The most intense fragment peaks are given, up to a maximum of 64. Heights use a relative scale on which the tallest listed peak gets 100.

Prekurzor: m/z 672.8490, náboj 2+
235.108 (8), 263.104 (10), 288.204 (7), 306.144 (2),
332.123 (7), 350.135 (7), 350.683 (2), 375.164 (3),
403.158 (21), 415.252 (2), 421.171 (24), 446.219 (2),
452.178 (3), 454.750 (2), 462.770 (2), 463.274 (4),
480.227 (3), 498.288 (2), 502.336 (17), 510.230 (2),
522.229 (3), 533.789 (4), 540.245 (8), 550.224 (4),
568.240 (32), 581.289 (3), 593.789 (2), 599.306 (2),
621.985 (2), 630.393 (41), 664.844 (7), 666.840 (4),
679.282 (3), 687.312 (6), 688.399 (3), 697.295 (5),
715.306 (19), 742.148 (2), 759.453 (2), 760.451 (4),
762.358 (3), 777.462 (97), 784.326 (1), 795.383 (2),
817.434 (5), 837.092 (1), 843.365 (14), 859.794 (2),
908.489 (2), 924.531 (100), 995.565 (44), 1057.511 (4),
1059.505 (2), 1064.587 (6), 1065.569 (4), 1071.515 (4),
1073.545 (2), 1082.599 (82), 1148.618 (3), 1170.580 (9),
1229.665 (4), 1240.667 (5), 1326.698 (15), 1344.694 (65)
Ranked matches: {"DFSAFFQK(hib)IR": 0.90}
Modifications: hydroxyisobutyrylation on K8
Chemical formula: C64H93N15O17
Monoisotopic mass: 1343.6874 Da
Precursor error: -2.9 ppm
Bonds covered: 9 of 9
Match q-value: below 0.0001
Protein match: Mitochondrial proton/calcium exchanger protein (Letm1, Q9Z2I0)
Observed mass: 1343.683 Da
Residues the ladder does not order: none
Peaks accounted for:
235.108 (8) = a2, 263.104 (10) = b2, 288.204 (7) = y2, 306.144 (2) = internal FSA,
332.123 (7) = b3-H2O, 350.135 (7) = b3, 350.683 (2) = n/a, 375.164 (3) = n/a,
403.158 (21) = b4-H2O, 415.252 (2) = n/a, 421.171 (24) = b4, 446.219 (2) = n/a,
452.178 (3) = n/a, 454.750 (2) = n/a, 462.770 (2) = y6^2, 463.274 (4) = n/a,
480.227 (3) = n/a, 498.288 (2) = y7^2, 502.336 (17) = y3, 510.230 (2) = n/a,
522.229 (3) = n/a, 533.789 (4) = n/a, 540.245 (8) = a5, 550.224 (4) = b5-H2O,
568.240 (32) = b5, 581.289 (3) = n/a, 593.789 (2) = n/a, 599.306 (2) = n/a,
621.985 (2) = n/a, 630.393 (41) = y4, 664.844 (7) = n/a, 666.840 (4) = n/a,
679.282 (3) = n/a, 687.312 (6) = a6, 688.399 (3) = n/a, 697.295 (5) = b6-H2O,
715.306 (19) = b6, 742.148 (2) = n/a, 759.453 (2) = n/a, 760.451 (4) = n/a,
762.358 (3) = n/a, 777.462 (97) = y5, 784.326 (1) = n/a, 795.383 (2) = n/a,
817.434 (5) = n/a, 837.092 (1) = n/a, 843.365 (14) = b7, 859.794 (2) = n/a,
908.489 (2) = n/a, 924.531 (100) = y6, 995.565 (44) = y7, 1057.511 (4) = b8,
1059.505 (2) = n/a, 1064.587 (6) = y8-H2O, 1065.569 (4) = y8-NH3, 1071.515 (4) = n/a,
1073.545 (2) = n/a, 1082.599 (82) = y8, 1148.618 (3) = n/a, 1170.580 (9) = b9,
1229.665 (4) = y9, 1240.667 (5) = n/a, 1326.698 (15) = n/a, 1344.694 (65) = precursor

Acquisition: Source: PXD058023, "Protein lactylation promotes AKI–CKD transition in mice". Organism(s): Mus musculus. Conditions of this sample: material: kidney. Enzyme: trypsin. The measurements were made on timsTOF Pro. Peaks come from MaxQuant's processed lists, in which most multiply charged fragments are given as 1+.